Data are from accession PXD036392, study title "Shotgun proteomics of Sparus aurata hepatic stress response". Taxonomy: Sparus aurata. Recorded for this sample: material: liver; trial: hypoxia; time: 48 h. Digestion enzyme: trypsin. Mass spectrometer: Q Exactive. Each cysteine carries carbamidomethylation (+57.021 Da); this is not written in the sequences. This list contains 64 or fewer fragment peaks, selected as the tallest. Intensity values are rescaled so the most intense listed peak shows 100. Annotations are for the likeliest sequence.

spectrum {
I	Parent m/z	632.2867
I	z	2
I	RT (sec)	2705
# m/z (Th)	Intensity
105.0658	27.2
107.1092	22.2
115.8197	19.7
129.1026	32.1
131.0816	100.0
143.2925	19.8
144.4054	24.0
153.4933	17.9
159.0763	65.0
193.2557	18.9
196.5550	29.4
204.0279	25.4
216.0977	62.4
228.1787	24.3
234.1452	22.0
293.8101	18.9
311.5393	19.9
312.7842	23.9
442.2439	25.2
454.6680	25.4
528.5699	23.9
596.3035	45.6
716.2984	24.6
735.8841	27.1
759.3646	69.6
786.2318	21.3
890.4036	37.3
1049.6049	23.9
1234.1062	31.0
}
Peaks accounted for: 234.1452 = y2 +SK, 596.3035 = y5 +TNF, 759.3646 = y6 +Y, 890.4036 = y7 +M, 159.0763 = b2 +SA, 129.1026 = y1-H2O, 131.0816 = a2
Interpretation: SASQMYTNFSK
ID confidence: confident, 99%
Modifications: none | Formula: C54H82N14O19S | Matched intensity: 40% | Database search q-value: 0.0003 | Protein's organism: Sparus aurata | Measured neutral mass: 1262.559 Da | Order not shown by the fragments: S1-A2, S3-Q4, T7-F9, S10-K11